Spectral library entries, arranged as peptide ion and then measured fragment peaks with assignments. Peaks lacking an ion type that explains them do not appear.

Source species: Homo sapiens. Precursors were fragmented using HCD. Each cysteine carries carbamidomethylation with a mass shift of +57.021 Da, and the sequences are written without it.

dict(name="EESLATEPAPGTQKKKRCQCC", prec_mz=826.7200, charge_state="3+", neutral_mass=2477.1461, mzs=[169.098, 201.124, 231.099, 241.083, 259.094, 328.116, 346.126, 441.201, 459.209, 512.237, 613.289, 727.334, 742.336, 766.858, 767.353, 775.862, 811.384, 850.898, 851.403, 859.908, 911.379, 915.426, 924.424, 966.437, 974.954, 1001.469, 1001.973, 1010.473, 1022.411, 1039.440, 1067.019, 1102.031, 1110.539, 1167.537, 1295.596, 1550.715, 1718.818], intensities=[2, 6, 16, 12, 18, 22, 13, 19, 2, 7, 8, 3, 3, 8, 11, 100, 14, 5, 9, 100, 11, 22, 15, 3, 47, 7, 11, 45, 6, 9, 6, 2, 13, 9, 3, 17, 3], label=["int(PA)", "int(SL)", "a2", "b2-H2O", "b2", "b3-H2O", "b3", "b4-H2O", "b4", "b5-H2O", "b6-H2O", "y11(2+)", "b7-H2O", "y12-H2O(2+)", "y12-NH3(2+)", "y12(2+)", "y13(2+)", "y14-H2O(2+)", "y14-NH3(2+)", "y14(2+)", "y6", "y15-H2O(2+)", "y15(2+)", "y16-NH3(2+)", "y16(2+)", "y17-H2O(2+)", "y17-NH3(2+)", "y17(2+)", "y7-NH3", "y7", "y18(2+)", "y19-NH3(2+)", "y19(2+)", "y8", "y9", "y12", "y14"])
Certainty: very likely

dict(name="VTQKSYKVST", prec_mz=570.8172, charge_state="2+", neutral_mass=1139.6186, mzs=[101.071, 102.055, 120.066, 136.075, 159.113, 173.128, 183.113, 187.107, 189.087, 201.123, 207.097, 212.102, 230.114, 257.161, 292.165, 311.171, 379.200, 406.727, 409.232, 418.236, 434.262, 458.766, 461.753, 462.249, 467.771, 470.758, 478.265, 502.284, 507.289, 511.285, 512.276, 521.281, 544.307, 561.808, 597.322, 684.359, 689.360, 707.368, 794.428, 812.455, 817.445, 835.462, 916.523, 922.497, 923.485, 934.524, 940.506], intensities=[76, 24, 40, 21, 6, 99, 37, 34, 99, 79, 100, 15, 42, 10, 9, 39, 14, 7, 17, 23, 20, 24, 59, 46, 38, 23, 46, 7, 18, 19, 10, 57, 16, 19, 7, 39, 9, 30, 9, 54, 17, 30, 24, 27, 22, 21, 10], label=["immonium Q", "y1-H2O", "y1", "immonium Y", "int(VS-CO)", "a2", "b2-H2O", "int(VS)", "y2-H2O", "b2", "y2", "int(TQ-H2O)", "int(TQ)", "int(QK)", "int(YK)", "b3-H2O", "int(KSY)", "y7(2+)", "b7-H2O(2+)", "b7(2+)", "y4", "b8-H2O(2+)", "y8-H2O(2+)", "y8-NH3(2+)", "b8(2+)", "y8(2+)", "int(SYKV)", "b9-H2O(2+)", "int(KSYK)", "b9(2+)", "y9-H2O(2+)", "y9(2+)", "b5", "parent-H2O(2+)", "y5", "y6", "b6-H2O", "b6", "y7-H2O", "y7", "b7-H2O", "b7", "b8-H2O", "y8-H2O", "y8-NH3", "b8", "y8"])
Certainty: near certain

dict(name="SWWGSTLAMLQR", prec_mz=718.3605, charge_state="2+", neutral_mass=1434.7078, mzs=[159.092, 175.119, 244.106, 246.124, 274.119, 286.150, 303.178, 331.139, 416.261, 460.197, 499.211, 547.303, 618.340, 731.420, 832.473, 919.500, 976.525, 1162.600], intensities=[60, 16, 4, 59, 100, 5, 20, 7, 22, 5, 5, 42, 56, 25, 18, 22, 83, 70], label=["immonium W", "y1", "int(WG)", "a2", "b2", "y2-NH3", "y2", "int(WGS)", "y3", "b3", "b4-H2O", "y4", "y5", "y6", "y7", "y8", "y9", "y10"])
Certainty: near certain

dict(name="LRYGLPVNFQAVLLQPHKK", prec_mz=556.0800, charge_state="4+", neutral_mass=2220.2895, mzs=[110.072, 120.082, 129.103, 130.087, 136.076, 147.114, 253.167, 275.209, 311.173, 350.713, 363.217, 390.177, 412.266, 458.242, 461.218, 481.812, 490.281, 509.323, 517.333, 540.321, 572.851, 581.359, 603.365, 620.361, 637.381, 654.897, 711.919, 750.472, 771.491, 799.489, 809.975, 863.554, 913.528, 962.625, 1033.660, 1161.727], intensities=[7, 50, 49, 8, 22, 15, 7, 9, 9, 56, 10, 9, 6, 6, 7, 5, 18, 45, 18, 8, 12, 7, 100, 13, 12, 11, 26, 25, 10, 15, 7, 27, 17, 13, 22, 6], label=["immonium H", "immonium F", "y1-H2O", "y1-NH3", "immonium Y", "y1", "b2-NH3", "y2", "int(PVN)", "b6(2+)", "int(PHK)", "int(NFQ)", "y3", "int(PVNF)", "int(NFQA)", "y8(2+)", "b4", "y4", "y9(2+)", "y14(3+)", "y10-NH3(2+)", "y10(2+)", "b5", "y5-NH3", "y5", "y11(2+)", "y12(2+)", "y6", "a7", "b7", "y14(2+)", "y7", "b8", "y8", "y9", "y10"])
Certainty: near certain